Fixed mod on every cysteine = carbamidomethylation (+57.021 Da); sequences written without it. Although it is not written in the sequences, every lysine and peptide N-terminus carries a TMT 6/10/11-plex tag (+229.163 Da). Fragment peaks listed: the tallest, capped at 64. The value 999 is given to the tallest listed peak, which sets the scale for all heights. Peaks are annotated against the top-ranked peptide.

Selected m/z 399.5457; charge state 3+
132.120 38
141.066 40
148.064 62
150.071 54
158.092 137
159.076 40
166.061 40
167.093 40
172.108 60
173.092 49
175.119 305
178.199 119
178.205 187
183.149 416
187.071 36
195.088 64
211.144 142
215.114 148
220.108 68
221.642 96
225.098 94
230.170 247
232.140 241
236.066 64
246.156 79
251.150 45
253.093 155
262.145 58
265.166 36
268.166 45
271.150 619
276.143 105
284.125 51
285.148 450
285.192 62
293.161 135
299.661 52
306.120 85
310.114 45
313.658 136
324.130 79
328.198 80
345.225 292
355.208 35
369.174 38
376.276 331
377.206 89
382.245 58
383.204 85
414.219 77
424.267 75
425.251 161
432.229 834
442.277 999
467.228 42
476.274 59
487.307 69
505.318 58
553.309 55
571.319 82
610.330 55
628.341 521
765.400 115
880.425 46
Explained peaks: -
Peptide call: unidentified
Precursor neutral mass: 1195.615 Da

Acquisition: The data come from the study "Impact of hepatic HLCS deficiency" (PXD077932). Sample origin: Mus musculus. Sample details: run type: fraction series; material: liver; genotype: Hlcs floxed; time: 24 h fasted; tmt mix: eGFP-injected control and iCre-injected Hlcs liver knockout; fraction: 6. Proteolytic enzyme: trypsin. Acquired on Orbitrap Fusion Lumos with HCD.